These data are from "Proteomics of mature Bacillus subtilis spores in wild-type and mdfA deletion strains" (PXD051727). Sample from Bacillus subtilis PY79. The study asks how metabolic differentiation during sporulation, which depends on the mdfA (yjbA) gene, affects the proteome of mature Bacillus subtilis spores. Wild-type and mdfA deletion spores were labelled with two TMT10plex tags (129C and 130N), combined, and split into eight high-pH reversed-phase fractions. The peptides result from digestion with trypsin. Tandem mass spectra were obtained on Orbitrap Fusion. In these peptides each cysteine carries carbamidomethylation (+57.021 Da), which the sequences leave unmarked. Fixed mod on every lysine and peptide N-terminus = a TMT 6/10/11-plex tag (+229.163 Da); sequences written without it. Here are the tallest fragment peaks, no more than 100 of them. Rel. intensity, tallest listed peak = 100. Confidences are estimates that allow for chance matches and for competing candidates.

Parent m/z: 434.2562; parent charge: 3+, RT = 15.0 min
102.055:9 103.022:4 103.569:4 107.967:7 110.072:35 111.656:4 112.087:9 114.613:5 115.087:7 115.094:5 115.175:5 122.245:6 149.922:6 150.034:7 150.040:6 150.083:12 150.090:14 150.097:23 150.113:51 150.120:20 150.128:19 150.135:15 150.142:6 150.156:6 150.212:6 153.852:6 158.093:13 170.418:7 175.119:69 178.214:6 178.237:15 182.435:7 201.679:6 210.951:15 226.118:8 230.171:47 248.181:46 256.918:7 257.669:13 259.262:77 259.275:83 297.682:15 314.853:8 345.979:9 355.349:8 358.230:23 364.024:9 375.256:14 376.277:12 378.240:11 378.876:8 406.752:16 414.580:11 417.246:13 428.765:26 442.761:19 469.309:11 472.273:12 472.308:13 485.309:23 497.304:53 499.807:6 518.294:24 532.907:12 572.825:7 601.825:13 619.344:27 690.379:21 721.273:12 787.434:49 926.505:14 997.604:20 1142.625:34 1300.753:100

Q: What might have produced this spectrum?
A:
1. QRPATTIER (99%)

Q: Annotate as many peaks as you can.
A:
ion	m/z
y1	175.119
y3	417.246
y4	518.294
y5	619.344
y6	690.379
y7	787.434
y8++	472.273
b1	358.230
b2++	257.669
b6++	442.761
b7	997.604
y1-NH3	158.093
y8-NH3	926.505
b2-NH3	497.304
b3-NH3++	297.682
prec	1300.753
E immonium	102.055
R-NH3 immonium	112.087
whole tag	230.171

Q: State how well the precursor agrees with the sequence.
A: The error is +0.4 ppm, given a calculated m/z of 434.2560.

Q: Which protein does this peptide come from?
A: Probable spore germination protein GerPC (gerPC, O06719), residues 43 to 51.

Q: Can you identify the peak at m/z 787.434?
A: The ion observed at m/z 787.434 is y7. It represents the last 7 residues (PATTIER), charge 1+.

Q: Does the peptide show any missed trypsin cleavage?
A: There are none.